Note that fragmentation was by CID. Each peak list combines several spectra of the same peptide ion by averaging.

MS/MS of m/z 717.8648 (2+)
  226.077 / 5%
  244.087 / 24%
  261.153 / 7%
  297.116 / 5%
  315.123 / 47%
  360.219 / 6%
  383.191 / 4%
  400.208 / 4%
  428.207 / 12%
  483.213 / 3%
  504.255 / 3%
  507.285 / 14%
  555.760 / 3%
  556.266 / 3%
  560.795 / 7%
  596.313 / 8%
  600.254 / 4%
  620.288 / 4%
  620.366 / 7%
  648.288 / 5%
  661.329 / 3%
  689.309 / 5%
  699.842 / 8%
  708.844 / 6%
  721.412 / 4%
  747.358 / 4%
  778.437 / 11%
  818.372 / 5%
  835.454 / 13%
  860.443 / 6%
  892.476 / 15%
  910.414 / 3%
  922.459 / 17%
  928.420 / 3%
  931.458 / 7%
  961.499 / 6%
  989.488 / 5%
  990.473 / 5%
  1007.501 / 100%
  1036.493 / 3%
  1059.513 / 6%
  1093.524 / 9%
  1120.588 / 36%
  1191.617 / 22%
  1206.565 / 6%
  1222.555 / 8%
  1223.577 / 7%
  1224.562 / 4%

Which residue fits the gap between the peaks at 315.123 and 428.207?
The gap comes to 113.084. The residue that fits is leucine or isoleucine (L/I), residue mass 113.084.

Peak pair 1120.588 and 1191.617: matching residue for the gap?
The two peaks differ by 71.029; this matches alanine (A), residue mass 71.037.

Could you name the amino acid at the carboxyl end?
K, that is, lysine.

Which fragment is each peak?
y2 +NK 261.15, y3 +V 360.22, y4 +F 507.29, y5 +L 620.37, y6 +T 721.41, y7 +G 778.44, y8 +G 835.45, y9 +G 892.48, y10 +N[Deamidated] 1007.50, y10 2+ 504.26, y11 +L 1120.59, y11 2+ 560.80, y12 +A 1191.62, y12 2+ 596.31, b2 +NE 244.09, b3 +A 315.12, b4 +L 428.21, b6 +N[Deamidated]G 600.25, b10 928.42, y10-H2O 989.49, y10-NH3 990.47, b2-H2O 226.08, b3-H2O 297.12, b10-H2O 910.41, a4 400.21, parent-H2O 2+ 708.84

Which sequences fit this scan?
NEALN[Deamidated]GGGTLFVNK
ID confidence: 99%

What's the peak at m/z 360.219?
m/z 360.219, ion y3, the last 3 residues (VNK), charge 1+.